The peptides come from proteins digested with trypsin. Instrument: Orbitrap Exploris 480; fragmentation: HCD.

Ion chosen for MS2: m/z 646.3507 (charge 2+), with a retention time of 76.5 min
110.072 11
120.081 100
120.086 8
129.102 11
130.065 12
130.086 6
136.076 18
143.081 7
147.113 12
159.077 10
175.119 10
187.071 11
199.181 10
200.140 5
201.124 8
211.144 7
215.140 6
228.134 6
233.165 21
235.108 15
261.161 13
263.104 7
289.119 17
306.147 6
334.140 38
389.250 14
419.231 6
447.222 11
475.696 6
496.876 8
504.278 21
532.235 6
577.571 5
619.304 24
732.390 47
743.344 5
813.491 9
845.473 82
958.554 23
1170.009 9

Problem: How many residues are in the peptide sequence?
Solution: Residues: 11.

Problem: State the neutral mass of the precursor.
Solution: Using (m/z − 1.00728) × 2, the mass is 1290.687 Da.

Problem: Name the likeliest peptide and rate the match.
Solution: N(deam)AFILIDDITR, probability 98%

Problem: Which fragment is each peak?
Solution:
imm(F) 120.081
a2 159.077
y1 175.119
b2 187.071
internal IT 215.140
internal FI-CO 233.165
internal FI 261.161
a3 306.147
b3 334.140
y3 389.250
a4 419.231
b4 447.222
y4 504.278
y5 619.304
y6 732.390
y7 845.473
y8 958.554